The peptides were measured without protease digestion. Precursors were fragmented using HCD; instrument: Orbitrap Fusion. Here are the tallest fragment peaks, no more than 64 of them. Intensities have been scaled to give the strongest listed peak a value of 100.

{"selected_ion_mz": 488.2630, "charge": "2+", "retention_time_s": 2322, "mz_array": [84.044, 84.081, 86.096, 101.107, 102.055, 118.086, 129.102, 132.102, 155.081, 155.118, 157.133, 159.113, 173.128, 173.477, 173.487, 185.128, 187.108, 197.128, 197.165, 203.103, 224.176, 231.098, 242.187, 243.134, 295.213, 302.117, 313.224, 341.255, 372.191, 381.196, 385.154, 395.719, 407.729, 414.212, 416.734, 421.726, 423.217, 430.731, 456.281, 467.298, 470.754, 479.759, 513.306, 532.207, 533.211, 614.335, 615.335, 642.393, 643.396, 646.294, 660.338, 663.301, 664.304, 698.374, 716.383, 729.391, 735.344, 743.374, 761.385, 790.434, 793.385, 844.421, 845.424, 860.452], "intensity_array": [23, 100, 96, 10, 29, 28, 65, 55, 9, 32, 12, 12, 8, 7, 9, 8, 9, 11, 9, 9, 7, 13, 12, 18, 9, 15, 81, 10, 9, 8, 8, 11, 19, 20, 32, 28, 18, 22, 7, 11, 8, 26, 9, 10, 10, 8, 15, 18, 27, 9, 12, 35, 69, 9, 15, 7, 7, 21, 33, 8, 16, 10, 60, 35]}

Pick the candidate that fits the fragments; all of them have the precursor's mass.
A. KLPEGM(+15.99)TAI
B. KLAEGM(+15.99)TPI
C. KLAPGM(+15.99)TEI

C = KLAPGM(+15.99)TEI.

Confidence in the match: 99%
Fragment assignments: 132.10: y1, 663.30: y6, 242.19: b2, 313.22: b3, 467.30: b5, 614.34: b6, 844.42: b8, 243.13: y2-H2O, 224.18: b2-H2O, 295.21: b3-H2O, 197.13: b4-NH3(2+), 101.11: a1, 302.12: internal-PGM(+15.99), 532.21: internal-PGM(+15.99)TE, 84.04: imm E-H2O, 84.08: imm K-NH3, 86.10: imm L/I, 102.06: imm E